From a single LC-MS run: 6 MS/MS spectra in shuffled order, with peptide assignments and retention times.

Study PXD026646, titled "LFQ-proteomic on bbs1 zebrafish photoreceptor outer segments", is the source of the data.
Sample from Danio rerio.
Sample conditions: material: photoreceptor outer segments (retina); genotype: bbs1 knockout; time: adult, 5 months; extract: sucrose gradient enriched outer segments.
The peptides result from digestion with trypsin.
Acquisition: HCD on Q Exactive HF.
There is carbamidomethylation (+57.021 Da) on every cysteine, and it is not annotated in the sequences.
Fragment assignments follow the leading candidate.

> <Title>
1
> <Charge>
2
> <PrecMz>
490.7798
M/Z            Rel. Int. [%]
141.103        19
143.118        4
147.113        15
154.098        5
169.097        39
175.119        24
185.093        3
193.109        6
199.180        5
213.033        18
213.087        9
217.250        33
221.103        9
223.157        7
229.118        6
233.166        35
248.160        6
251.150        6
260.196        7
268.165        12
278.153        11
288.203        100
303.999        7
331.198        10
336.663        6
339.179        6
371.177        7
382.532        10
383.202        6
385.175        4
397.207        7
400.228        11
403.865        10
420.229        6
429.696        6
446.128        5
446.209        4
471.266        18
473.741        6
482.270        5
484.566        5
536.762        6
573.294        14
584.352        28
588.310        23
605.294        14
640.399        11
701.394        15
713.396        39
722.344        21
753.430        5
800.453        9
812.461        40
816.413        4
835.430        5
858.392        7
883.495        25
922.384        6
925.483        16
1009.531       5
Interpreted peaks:
- y(1), 175.12
- y(3), 400.23
- y(4), 471.27
- y(5), 584.35
- y(6), 713.40
- y(7), 812.46
- y(8), 883.50
- b(2), 169.10
- b(3), 268.17
- b(4), 397.21
- y(3)-NH3, 383.20
- a(2), 141.10
- prec-NH3^2, 482.27
Potential peptides: {"PAVEIAPQR": "secure"}
Recorded at 33.6 min

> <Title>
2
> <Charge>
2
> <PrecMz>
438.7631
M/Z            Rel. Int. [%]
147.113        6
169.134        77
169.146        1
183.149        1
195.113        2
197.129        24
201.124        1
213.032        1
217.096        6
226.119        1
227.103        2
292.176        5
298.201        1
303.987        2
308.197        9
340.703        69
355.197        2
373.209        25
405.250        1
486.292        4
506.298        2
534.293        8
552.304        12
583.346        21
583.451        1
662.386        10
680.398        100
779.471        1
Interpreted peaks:
- y(1), 147.11
- y(3), 373.21
- y(4), 486.29
- y(5), 583.35
- y(5)^2, 292.18
- y(6), 680.40
- y(6)^2, 340.70
- y(7), 779.47
- b(2), 197.13
- y(3)-H2O, 355.20
- y(6)-H2O, 662.39
- a(2), 169.13
- int. PP, 195.11
- int. PE, 227.10
- int. PPL, 308.20
- int. PPLP, 405.25
- int. PPLPE, 534.29
Potential peptides: {"PVPPLPEK": "secure"}
Recorded at 37.8 min

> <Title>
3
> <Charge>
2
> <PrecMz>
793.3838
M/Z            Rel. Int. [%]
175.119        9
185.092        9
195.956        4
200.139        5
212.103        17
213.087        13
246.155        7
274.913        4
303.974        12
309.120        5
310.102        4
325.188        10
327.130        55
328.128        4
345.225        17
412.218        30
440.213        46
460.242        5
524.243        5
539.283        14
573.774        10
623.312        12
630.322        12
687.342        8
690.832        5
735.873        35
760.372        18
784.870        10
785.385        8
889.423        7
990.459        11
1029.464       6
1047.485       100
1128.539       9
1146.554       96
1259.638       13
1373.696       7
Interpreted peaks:
- y(1), 175.12
- y(2), 246.16
- y(3), 345.23
- y(5), 623.31
- y(6), 760.37
- y(7), 889.42
- y(8), 990.46
- y(9), 1047.49
- y(9)^2, 524.24
- y(10), 1146.55
- y(10)^2, 573.77
- y(11), 1259.64
- y(11)^2, 630.32
- y(12), 1373.70
- y(12)^2, 687.34
- y(13)^2, 735.87
- b(2), 213.09
- b(3), 327.13
- b(4), 440.21
- b(5), 539.28
- y(9)-H2O, 1029.46
- y(10)-H2O, 1128.54
- b(3)-H2O, 309.12
- b(3)-NH3, 310.10
- a(2), 185.09
- a(4), 412.22
- prec-NH3^2, 784.87
- int. PN, 212.10
- int. PNI, 325.19
Potential peptides: {"DPNIVGTEHYDVAR": "secure"}
Recorded at 50.7 min

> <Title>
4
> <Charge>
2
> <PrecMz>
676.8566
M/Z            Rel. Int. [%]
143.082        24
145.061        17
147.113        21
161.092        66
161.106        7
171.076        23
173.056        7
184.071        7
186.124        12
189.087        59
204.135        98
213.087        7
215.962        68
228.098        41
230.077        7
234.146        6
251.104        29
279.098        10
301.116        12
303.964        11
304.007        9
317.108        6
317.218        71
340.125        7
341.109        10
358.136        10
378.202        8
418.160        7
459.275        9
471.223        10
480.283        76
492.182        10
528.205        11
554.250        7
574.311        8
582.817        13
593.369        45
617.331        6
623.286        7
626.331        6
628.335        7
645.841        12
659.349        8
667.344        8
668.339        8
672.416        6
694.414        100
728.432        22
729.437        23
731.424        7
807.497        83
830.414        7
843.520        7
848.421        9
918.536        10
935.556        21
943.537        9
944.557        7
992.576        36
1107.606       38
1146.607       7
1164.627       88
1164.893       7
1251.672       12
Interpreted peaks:
- y(1), 147.11
- y(2), 204.14
- y(3), 317.22
- y(4), 480.28
- y(5), 593.37
- y(6), 694.41
- y(7), 807.50
- y(8), 935.56
- y(9), 992.58
- y(10), 1107.61
- y(11), 1164.63
- y(11)^2, 582.82
- y(12)^2, 626.33
- b(2), 189.09
- b(5), 418.16
- y(2)-H2O, 186.12
- y(8)-NH3, 918.54
- y(8)-H2O^2, 459.28
- y(11)-H2O, 1146.61
- y(12)-H2O^2, 617.33
- b(2)-H2O, 171.08
- b(3)-H2O, 228.10
- b(6)-H2O, 528.21
- a(2), 161.09
- prec-NH3^2, 668.34
- int. SG, 145.06
- int. GN[Deamidated], 173.06
- int. GN[Deamidated]G, 230.08
- int. N[Deamidated]GQ, 301.12
- int. SGN[Deamidated]G, 317.11
- int. GN[Deamidated]GQ, 358.14
- int. TLY, 378.20
Potential peptides: {"TSGN[Deamidated]GQLTLYLGK": "secure"}
Recorded at 64.8 min

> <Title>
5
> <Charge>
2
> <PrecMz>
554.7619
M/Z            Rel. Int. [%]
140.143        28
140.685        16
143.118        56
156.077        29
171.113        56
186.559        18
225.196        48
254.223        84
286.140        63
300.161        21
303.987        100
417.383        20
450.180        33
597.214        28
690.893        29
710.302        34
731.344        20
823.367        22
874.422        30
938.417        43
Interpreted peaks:
- y(1), 156.08
- y(3), 450.18
- y(4), 597.21
- y(5), 710.30
- y(7), 938.42
- b(2), 171.11
- b(3), 286.14
- a(2), 143.12
Potential peptides: {"VADLLM[Oxidation]YMH": "probable", "VADLLMYM[Oxidation]H": "outside chance"}
The peaks do not settle the modification site.
Recorded at 77.6 min

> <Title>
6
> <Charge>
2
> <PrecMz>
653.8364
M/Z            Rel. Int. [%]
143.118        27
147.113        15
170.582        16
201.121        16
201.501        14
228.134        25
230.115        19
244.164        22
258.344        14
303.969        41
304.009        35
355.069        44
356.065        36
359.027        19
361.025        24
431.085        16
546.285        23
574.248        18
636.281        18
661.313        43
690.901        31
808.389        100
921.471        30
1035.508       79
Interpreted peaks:
- y(1), 147.11
- y(2), 244.16
- y(5), 546.29
- y(6), 661.31
- y(7), 808.39
- y(8), 921.47
- y(9), 1035.51
- int. IN, 228.13
Potential peptides: {"TGINLFN[Deamidated]STNPK": "probable"}
Recorded at 65.6 min